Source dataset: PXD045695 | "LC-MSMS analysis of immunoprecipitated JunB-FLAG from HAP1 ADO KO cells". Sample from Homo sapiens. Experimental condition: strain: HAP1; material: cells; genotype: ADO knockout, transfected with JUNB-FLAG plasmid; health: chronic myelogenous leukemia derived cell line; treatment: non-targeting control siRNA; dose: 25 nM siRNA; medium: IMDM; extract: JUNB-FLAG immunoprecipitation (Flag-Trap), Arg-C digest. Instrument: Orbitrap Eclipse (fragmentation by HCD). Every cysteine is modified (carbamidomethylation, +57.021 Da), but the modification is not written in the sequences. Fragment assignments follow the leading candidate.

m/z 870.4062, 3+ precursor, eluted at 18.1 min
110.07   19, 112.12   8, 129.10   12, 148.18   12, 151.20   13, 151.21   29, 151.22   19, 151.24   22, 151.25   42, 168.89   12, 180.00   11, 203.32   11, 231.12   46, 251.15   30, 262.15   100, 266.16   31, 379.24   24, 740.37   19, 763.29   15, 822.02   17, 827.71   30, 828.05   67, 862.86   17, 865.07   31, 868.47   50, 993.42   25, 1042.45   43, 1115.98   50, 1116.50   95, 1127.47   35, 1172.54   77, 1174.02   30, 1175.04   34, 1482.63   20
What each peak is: 262.15 y2 +SR; 1127.47 y9; 1042.45 y17++; 1115.98 y18++ +F; 1172.54 y19++ +L; 827.71 y20+++ +H; 266.16 b2 +KH; 379.24 b3 +L; 868.47 b7; 862.86 y14-NH3++; 251.15 int HL; 110.07 immonium H; 828.05 y20+++ iso1; 1116.50 y18++ iso1
Sequence: KHLFVQDPQTCKCSCKNTDSR
Confidence in the match: 90%
Formula: C106H173N35O36S3
Calculated mass: 2608.1945 Da
Error: +0.9 ppm
Share of listed intensity explained: 61%
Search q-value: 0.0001
Protein match: Vascular endothelial growth factor A, long form (VEGFA, P15692)
Protein positions: 355-375
Organism: Homo sapiens
Order not shown by the fragments: V5-D7, P8-K12, C13-D19, S20-R21